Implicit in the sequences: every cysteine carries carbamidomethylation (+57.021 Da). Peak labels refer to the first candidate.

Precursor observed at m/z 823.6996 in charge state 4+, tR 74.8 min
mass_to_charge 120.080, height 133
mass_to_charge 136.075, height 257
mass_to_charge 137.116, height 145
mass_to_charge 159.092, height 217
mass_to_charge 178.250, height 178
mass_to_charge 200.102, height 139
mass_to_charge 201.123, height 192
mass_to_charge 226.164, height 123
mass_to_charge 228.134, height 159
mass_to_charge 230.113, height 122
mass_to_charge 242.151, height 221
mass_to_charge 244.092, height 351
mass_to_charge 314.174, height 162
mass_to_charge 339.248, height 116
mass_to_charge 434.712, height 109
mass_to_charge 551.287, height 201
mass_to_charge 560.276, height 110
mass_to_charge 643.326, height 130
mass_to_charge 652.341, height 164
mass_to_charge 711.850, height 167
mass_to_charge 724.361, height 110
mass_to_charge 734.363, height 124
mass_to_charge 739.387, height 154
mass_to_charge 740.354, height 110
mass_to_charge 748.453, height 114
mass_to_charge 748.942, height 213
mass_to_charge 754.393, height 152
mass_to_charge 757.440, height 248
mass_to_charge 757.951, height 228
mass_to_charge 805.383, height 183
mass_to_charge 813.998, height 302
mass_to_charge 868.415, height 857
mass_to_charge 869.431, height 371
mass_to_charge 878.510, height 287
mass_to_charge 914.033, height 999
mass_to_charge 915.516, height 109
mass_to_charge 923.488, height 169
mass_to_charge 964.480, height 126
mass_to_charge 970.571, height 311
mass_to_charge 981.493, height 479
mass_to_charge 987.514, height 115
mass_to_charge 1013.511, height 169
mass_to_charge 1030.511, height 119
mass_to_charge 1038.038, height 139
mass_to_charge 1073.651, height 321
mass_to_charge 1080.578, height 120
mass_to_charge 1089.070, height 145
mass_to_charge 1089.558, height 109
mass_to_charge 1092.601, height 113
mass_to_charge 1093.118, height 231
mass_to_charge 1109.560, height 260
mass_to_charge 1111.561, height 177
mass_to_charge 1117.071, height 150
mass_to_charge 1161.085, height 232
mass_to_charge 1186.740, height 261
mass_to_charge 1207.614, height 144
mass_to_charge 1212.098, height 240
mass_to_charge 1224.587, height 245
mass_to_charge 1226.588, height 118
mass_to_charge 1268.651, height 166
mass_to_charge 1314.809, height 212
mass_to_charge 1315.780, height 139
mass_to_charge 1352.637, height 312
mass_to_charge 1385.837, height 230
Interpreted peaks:
137.116  y1-H2O
200.102  QA internal
226.164  y2
242.151  LQ internal
244.092  QD internal
314.174  IAE internal
339.248  y3
434.712  b8++
551.287  b5
652.341  b6
724.361  b13-H2O++
748.453  y13-H2O++
748.942  y13-NH3++
757.440  y13++
813.998  y14++
868.415  b8
878.510  y15++
914.033  y16++
964.480  b9-NH3
970.571  y17++
981.493  b9
1073.651  y9
1109.560  b10
1186.740  y10
1224.587  b11
1314.809  y11
1352.637  b12
1385.837  y12
Call: K(+8.01)LDGETTDLQDQIAELQAQIDELK(+8.01)LQLAK(+8.01)
Confidence: 99%
PTMs: a heavy SILAC label on K1, a heavy SILAC label on K24 and a heavy SILAC label on K29
Theoretical neutral mass: 3290.7672 Da
Intensity explained: 56%
Bonds covered: 17 of 28
Organism: Homo sapiens

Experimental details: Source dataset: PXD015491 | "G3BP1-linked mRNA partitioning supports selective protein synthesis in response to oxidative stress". This sample is of Homo sapiens origin. The sample: strain: PC-3; material: cells; extract: streptavidin pull-down of APEX-biotinylated proteins; silac mix: light empty-vector APEX control and heavy APEX-G3BP1. The sample was digested using trypsin. The instrument was Orbitrap Fusion Lumos, and the fragmentation method was HCD.